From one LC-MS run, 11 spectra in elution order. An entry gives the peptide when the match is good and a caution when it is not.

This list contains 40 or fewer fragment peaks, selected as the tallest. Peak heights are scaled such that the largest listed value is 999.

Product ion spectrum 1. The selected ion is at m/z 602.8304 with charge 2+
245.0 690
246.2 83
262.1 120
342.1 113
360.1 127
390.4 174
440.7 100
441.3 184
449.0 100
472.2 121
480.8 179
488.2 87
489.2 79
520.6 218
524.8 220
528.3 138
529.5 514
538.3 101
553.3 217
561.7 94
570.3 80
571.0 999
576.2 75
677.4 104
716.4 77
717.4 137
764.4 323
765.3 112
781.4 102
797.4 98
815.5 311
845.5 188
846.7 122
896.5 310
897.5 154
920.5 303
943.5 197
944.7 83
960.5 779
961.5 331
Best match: VGKGVSSTVKNE
Conf.: 0.99
Alternative assignments: -
PTMs: none
Chemical formula: C50H89N15O19
Explained intensity: 47%
Backbone bonds with an ion: 10 of 11
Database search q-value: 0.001
Source protein: Meiotically up-regulated protein C8C9.04 (SPAC8C9.04, O14273)
Residues: 409-420
Taxon: Schizosaccharomyces pombe
Cleavage: one end was not made by the enzyme
Order not fixed by the main ion series: S7-T8
Fragment assignments: y2-NH3 = 245.0, y2 = 262.1, b4 = 342.1, b5 = 441.3, y10(2+) = 524.8, b6 = 528.3, b11(2+) = 529.5, y11(2+) = 553.3, y6 = 677.4, b8 = 716.4, y7 = 764.4, y7 iso1 = 765.3, b9-H2O = 797.4, b9 = 815.5, y8-H2O = 845.5, y9 = 920.5, b10 = 943.5, b10 iso1 = 944.7

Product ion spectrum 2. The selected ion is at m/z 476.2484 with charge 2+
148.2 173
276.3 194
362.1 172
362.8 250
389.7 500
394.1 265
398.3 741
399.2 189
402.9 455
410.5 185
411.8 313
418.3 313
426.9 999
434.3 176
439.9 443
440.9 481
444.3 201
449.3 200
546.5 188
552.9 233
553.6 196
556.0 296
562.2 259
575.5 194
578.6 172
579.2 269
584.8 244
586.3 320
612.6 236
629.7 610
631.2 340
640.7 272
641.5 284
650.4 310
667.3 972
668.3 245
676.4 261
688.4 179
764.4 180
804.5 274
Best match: VGKGGYNKE
Conf.: 0.99
Alternative assignments: -
PTMs: none
Chemical formula: C41H66N12O14
Explained intensity: 36%
Backbone bonds with an ion: 6 of 8
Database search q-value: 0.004
Source protein: 10 kDa heat shock protein, mitochondrial (hsp10, O59804)
Residues: 51-59
Taxon: Schizosaccharomyces pombe
Cleavage: one end was not made by the enzyme
Order not fixed by the main ion series: G4-Y6
Fragment assignments: y1 = 148.2, y2 = 276.3, y7(2+) = 398.3, b8(2+) = 402.9, y8(2+) = 426.9, b6 = 562.2, y6 = 667.3, y6 iso1 = 668.3, b7 = 676.4, b8 = 804.5

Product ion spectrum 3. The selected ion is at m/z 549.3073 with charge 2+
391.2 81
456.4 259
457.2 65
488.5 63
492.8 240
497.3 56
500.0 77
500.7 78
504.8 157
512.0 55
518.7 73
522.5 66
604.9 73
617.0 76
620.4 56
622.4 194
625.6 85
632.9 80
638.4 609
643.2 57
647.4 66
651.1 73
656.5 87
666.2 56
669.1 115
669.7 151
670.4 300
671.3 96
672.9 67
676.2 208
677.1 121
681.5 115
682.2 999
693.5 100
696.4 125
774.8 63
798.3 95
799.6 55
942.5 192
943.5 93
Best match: SVIQSSRLAH
Conf.: 0.85
Alternative assignments: another sequence or form (0.15)
PTMs: none
Chemical formula: C46H80N16O15
Explained intensity: 18%
Backbone bonds with an ion: 4 of 9
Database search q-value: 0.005
Cleavage: one end was not made by the enzyme
Order not fixed by the main ion series: S1-V2, S5-A9
Fragment assignments: y8(2+) = 456.4, y6 = 670.4, y6 iso1 = 671.3, y7 = 798.3, b9 = 942.5, b9 iso1 = 943.5

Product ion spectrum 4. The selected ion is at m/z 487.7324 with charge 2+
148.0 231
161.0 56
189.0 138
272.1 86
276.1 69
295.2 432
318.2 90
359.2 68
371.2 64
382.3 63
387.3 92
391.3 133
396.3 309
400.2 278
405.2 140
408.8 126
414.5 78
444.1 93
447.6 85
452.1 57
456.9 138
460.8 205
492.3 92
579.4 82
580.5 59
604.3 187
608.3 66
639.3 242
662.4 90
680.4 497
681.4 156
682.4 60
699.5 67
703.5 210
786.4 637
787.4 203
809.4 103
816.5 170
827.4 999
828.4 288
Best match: STFRSTFE
Conf.: 0.99
Alternative assignments: -
PTMs: none
Chemical formula: C43H63N11O15
Explained intensity: 67%
Backbone bonds with an ion: 7 of 7
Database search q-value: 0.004
Source protein: Vesicle-associated membrane protein-associated protein scs2 (scs2, O60119)
Residues: 194-201
Taxon: Schizosaccharomyces pombe
Cleavage: one end was not made by the enzyme
Order not fixed by the main ion series: none
Fragment assignments: y1 = 148.0, a2 = 161.0, b2 = 189.0, y2 = 295.2, b3-H2O = 318.2, y3 = 396.3, b7(2+) = 414.5, y7(2+) = 444.1, b4 = 492.3, b5 = 579.4, y5 = 639.3, b6-H2O = 662.4, b6 = 680.4, b6 iso1 = 681.4, y6 = 786.4, y6 iso1 = 787.4, b7-H2O = 809.4, b7 = 827.4, b7 iso1 = 828.4

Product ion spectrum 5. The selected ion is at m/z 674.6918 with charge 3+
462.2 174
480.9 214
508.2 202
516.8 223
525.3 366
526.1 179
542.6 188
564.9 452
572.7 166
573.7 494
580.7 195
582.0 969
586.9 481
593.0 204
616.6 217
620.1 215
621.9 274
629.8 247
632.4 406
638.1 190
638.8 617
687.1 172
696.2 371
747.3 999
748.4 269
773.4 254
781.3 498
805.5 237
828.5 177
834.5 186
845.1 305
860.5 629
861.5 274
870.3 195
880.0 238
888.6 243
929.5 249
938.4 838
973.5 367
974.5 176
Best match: GLKHDANNAQLLN[Deamidated]GLKSVE
Conf.: 0.99
Alternative assignments: -
PTMs: deamidation on N13
Chemical formula: C86H144N26O30
Explained intensity: 60%
Backbone bonds with an ion: 9 of 18
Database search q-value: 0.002
Source protein: Heat shock protein sti1 homolog (sti1, Q9USI5)
Residues: 96-114
Taxon: Schizosaccharomyces pombe
Order not fixed by the main ion series: G1-N8, A9-Q10, G14-L15
Fragment assignments: y4 = 462.2, b10(2+) = 525.3, b11(2+) = 582.0, y11(2+) = 586.9, y6 = 632.4, b12(2+) = 638.8, b13(2+) = 696.2, y7 = 747.3, y7 iso1 = 748.4, b15(2+) = 781.3, b16(2+) = 845.1, y8 = 860.5, y8 iso1 = 861.5, b17(2+) = 888.6, b18(2+) = 938.4, y9 = 973.5, y9 iso1 = 974.5

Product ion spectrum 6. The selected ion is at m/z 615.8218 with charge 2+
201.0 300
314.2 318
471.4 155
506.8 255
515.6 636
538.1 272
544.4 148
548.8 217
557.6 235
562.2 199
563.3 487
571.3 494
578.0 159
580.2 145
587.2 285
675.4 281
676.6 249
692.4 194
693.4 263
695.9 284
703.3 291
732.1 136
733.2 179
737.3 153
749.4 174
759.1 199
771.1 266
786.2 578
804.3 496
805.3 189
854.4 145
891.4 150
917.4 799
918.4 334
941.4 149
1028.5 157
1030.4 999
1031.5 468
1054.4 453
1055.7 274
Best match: SIIIEHPTYSA
Conf.: 0.99
Alternative assignments: -
PTMs: none
Chemical formula: C56H87N13O18
Explained intensity: 55%
Backbone bonds with an ion: 7 of 10
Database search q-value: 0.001
Source protein: Eukaryotic translation initiation factor 3 subunit E (int6, O94513)
Residues: 457-467
Taxon: Schizosaccharomyces pombe
Cleavage: one end was not made by the enzyme
Order not fixed by the main ion series: S1-I2, E5-H6, P7-T8
Fragment assignments: b2 = 201.0, b3 = 314.2, y9-H2O(2+) = 506.8, y9(2+) = 515.6, y5 = 538.1, b10(2+) = 571.3, y6 or b6-H2O = 675.4, b6 = 693.4, y7 = 804.3, y7 iso1 = 805.3, b8 = 891.4, y8 = 917.4, y8 iso1 = 918.4, y9 = 1030.4, y9 iso1 = 1031.5, b9 = 1054.4

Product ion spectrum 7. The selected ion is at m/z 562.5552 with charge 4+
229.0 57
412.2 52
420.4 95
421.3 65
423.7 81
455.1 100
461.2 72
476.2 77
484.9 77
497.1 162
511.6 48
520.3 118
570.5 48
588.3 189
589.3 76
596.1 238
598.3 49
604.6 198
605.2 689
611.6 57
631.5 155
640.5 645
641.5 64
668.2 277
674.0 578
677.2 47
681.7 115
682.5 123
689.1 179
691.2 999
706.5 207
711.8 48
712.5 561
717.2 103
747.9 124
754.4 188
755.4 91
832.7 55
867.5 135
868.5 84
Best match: LDNLKGLITADTFKEPTQRS
Conf.: 0.99
Alternative assignments: -
PTMs: none
Chemical formula: C98H163N27O33
Explained intensity: 66%
Backbone bonds with an ion: 10 of 19
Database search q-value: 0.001
Source protein: Large ribosomal subunit protein eL27A (rpl2701, O14388)
Residues: 89-108
Taxon: Schizosaccharomyces pombe
Cleavage: one end was not made by the enzyme
Order not fixed by the main ion series: N3-L4, G6-L7, D11-K14, P16-S20
Fragment assignments: b2 = 229.0, b9(2+) = 484.9, b10(2+) = 520.3, y5 = 588.3, y5 iso1 = 589.3, y16(3+) = 598.3, y10(2+) = 605.2, y11(2+) = 640.5, y18(3+) = 674.0, y12(2+) = 691.2, y19(3+) = 712.5, y6 = 717.2, y13(2+) = 747.9, b7 = 754.4, b7 iso1 = 755.4, y15(2+) = 832.7, b8 = 867.5, b8 iso1 = 868.5

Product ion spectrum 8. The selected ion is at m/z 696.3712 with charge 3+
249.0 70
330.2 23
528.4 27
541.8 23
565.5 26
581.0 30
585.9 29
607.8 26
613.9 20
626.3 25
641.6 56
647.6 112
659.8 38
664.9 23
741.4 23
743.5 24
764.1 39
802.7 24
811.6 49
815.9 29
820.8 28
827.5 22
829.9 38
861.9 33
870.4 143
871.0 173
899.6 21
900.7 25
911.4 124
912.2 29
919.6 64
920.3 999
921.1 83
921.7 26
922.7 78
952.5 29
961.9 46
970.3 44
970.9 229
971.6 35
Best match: ALVKLTDGTN[Deamidated]GADLRNVVTE
Conf.: 0.75
Alternative assignments: ALVKLTDGTNGADLRN[Deamidated]VVTE (0.05); another sequence or form (0.20)
Fragment assignments (best match): y2 = 249.0, y3-H2O = 330.2, b6 = 626.3, b19(3+) = 647.6, b7 = 741.4, b15(2+) = 764.1, b17(2+) = 870.4, b9 = 899.6, b18-H2O(2+) or b18-NH3(2+) = 911.4, b18(2+) = 920.3, b19(2+) = 970.9

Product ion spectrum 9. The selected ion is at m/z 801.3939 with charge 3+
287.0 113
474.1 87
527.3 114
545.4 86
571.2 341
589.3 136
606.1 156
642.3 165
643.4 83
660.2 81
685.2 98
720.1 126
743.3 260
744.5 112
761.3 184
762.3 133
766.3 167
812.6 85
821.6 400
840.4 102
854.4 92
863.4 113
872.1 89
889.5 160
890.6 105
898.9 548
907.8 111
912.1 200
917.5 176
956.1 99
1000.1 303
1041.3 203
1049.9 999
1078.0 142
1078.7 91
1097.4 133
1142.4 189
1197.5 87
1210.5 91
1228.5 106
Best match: VTDSAAGTVDPTILDNATAGQVGQT
Conf.: 0.90
Alternative assignments: -
PTMs: none
Chemical formula: C99H164N28O41
Explained intensity: 76%
Backbone bonds with an ion: 11 of 24
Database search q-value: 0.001
Source protein: Small ribosomal subunit protein uS2B (rps002, Q9P546)
Residues: 244-268
Taxon: Schizosaccharomyces pombe
Cleavage: one end was not made by the enzyme
Order not fixed by the main ion series: V1-A5, G7-D10, P11-I13, L14-A17, G20-Q21
Fragment assignments: y3-H2O = 287.0, b5 = 474.1, b6-H2O = 527.3, b6 = 545.4, y6-H2O = 571.2, y6 = 589.3, y7-H2O = 642.3, y7-H2O iso1 = 643.4, y7 = 660.2, b8-H2O = 685.2, b15-H2O(2+) = 720.1, y8-H2O = 743.3, y8-H2O iso1 = 744.5, y8 = 761.3, b17-H2O(2+) = 812.6, b17(2+) = 821.6, b18(2+) = 872.1, b19-H2O(2+) = 898.9, b19(2+) = 907.8, b10 = 917.5, b21(2+) = 1000.1, b22(2+) = 1049.9, b23(2+) = 1078.0, b12-H2O = 1097.4, b24(2+) = 1142.4, b13-H2O = 1210.5, b13 = 1228.5

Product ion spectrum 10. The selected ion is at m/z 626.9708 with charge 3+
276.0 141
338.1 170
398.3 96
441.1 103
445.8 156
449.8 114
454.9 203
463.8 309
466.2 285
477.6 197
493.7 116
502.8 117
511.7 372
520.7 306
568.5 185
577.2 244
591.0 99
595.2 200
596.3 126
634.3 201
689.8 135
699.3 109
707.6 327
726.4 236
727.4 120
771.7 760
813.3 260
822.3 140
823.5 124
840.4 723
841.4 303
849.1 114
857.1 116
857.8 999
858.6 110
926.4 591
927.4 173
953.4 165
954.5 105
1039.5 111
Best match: NHDSSTNGLINLFKN[Deamidated]GF
Conf.: 0.90
Alternative assignments: -
PTMs: deamidation on N15
Chemical formula: C82H123N23O28
Explained intensity: 80%
Backbone bonds with an ion: 8 of 16
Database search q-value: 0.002
Source protein: Glucose-6-phosphate isomerase (pgi1, P78917)
Residues: 534-550
Taxon: Schizosaccharomyces pombe
Order not fixed by the main ion series: N1-G8, N15-G16
Fragment assignments: y3 = 338.1, b8-H2O(2+) = 398.3, b9-H2O(2+) = 454.9, b9(2+) = 463.8, y4 = 466.2, y8(2+) = 477.6, b10-H2O(2+) or b10-NH3(2+) = 511.7, b10(2+) = 520.7, b11(2+) = 577.2, y5-H2O = 595.2, b12(2+) = 634.3, b13(2+) = 707.6, y6 = 726.4, y6 iso1 = 727.4, b14(2+) = 771.7, b8 = 813.3, y7-H2O = 822.3, y7 = 840.4, y7 iso1 = 841.4, b16(2+) = 857.8, b9 = 926.4, b9 iso1 = 927.4, y8 = 953.4, y8 iso1 = 954.5, b10 = 1039.5

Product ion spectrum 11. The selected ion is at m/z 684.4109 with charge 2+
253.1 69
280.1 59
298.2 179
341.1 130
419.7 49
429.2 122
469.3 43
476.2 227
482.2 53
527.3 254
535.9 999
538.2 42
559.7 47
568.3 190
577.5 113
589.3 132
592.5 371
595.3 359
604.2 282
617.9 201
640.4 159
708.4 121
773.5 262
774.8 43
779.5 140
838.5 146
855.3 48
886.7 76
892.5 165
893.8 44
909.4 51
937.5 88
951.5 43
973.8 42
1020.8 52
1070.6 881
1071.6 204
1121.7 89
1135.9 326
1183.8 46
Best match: ALIPSLLALKDVD
Conf.: 0.99
Alternative assignments: -
PTMs: none
Chemical formula: C63H110N14O19
Explained intensity: 68%
Backbone bonds with an ion: 10 of 12
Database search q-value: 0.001
Source protein: Saccharopine dehydrogenase [NAD(+), L-lysine-forming] (lys3, Q09694)
Residues: 337-349
Taxon: Schizosaccharomyces pombe
Cleavage: one end was not made by the enzyme
Order not fixed by the main ion series: A1-L2, P4-S5
Fragment assignments: b3-H2O = 280.1, b3 = 298.2, y4 = 476.2, b5 = 482.2, y10(2+) = 535.9, b11(2+) = 568.3, b6-H2O = 577.5, y5 = 589.3, y11(2+) = 592.5, b6 = 595.3, b12(2+) = 617.9, b7 = 708.4, y7 = 773.5, b8 = 779.5, b9 = 892.5, b10 = 1020.8, y10 = 1070.6, y10 iso1 = 1071.6, y11 = 1183.8

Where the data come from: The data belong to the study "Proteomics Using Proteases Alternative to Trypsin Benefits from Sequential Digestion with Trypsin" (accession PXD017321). The sample originates from Schizosaccharomyces pombe OY26. Recorded for this sample: strain: oy26; material: whole cell lysate; extract: in-gel digest with GluC. Enzyme used for proteolysis: Glu-C. Tandem mass spectra were obtained on LTQ Orbitrap Elite by means of CID fragmentation. Fragments were measured at unit resolution, so match them within 0.5 m/z.